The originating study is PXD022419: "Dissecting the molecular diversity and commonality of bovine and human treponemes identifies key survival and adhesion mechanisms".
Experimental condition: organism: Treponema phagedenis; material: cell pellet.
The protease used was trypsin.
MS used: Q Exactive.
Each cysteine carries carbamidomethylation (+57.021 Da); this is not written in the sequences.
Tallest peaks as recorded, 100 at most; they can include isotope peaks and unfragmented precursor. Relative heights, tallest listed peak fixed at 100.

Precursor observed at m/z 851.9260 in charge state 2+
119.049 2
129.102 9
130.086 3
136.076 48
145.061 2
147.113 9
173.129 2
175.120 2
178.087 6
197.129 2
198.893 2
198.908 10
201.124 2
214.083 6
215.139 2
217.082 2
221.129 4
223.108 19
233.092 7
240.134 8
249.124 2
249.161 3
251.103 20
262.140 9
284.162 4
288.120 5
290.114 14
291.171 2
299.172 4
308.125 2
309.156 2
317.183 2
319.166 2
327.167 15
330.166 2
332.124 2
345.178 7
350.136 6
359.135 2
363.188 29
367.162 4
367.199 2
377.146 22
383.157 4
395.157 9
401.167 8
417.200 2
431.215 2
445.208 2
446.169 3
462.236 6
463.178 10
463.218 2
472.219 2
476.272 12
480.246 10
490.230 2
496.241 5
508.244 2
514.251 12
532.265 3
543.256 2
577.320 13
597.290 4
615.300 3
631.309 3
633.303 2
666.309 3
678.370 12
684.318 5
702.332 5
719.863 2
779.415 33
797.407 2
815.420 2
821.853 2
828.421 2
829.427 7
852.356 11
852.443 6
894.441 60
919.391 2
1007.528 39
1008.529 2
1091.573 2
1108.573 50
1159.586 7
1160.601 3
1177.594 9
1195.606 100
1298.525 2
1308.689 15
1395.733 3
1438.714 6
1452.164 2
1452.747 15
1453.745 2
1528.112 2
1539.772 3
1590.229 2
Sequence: YSGSLSTIDTTTITDK (high)
Modifications: none; Elemental formula: C72H119N17O30; Monoisotopic mass: 1701.8309 Da; Precursor mass error: +3.9 ppm; Bonds covered: 15 of 15
Fragment assignments:
* 1195.606 = y11
* 894.441 = y8
* 1108.573 = y10
* 136.076 = imm. Y
* 1007.528 = y9
* 779.415 = y7
* 363.188 = y3
* 377.146 = b4-H2O
* 251.103 = b2
* 223.108 = a2
* 1308.689 = y12
* 1452.747 = y14
* 290.114 = b3-H2O
* 577.320 = y5
* 678.370 = y6
* 476.272 = y4
* 480.246 = a5
* 262.140 = y2
* 147.113 = y1
* 1177.594 = y11-H2O
* 395.157 = b4
* 129.102 = y1-H2O
* 345.178 = y3-H2O
* 233.092 = b2-H2O
* 367.162 = a4
* 130.086 = y1-NH3
* 1539.772 = y15
* 1395.733 = y13
* 145.061 = int. SG
* 201.124 = int. SL
* 308.125 = b3
* 215.139 = int. TI
* 330.166 = int. TID
* 1008.529 = y9 13C
* 508.244 = b5
* 431.215 = int. TIDT
* 417.200 = int. STID
* 490.230 = b5-H2O
* 197.129 = int. TI-H2O
* 173.129 = int. SL-CO
* 1453.745 = y14 13C
* 217.082 = int. DT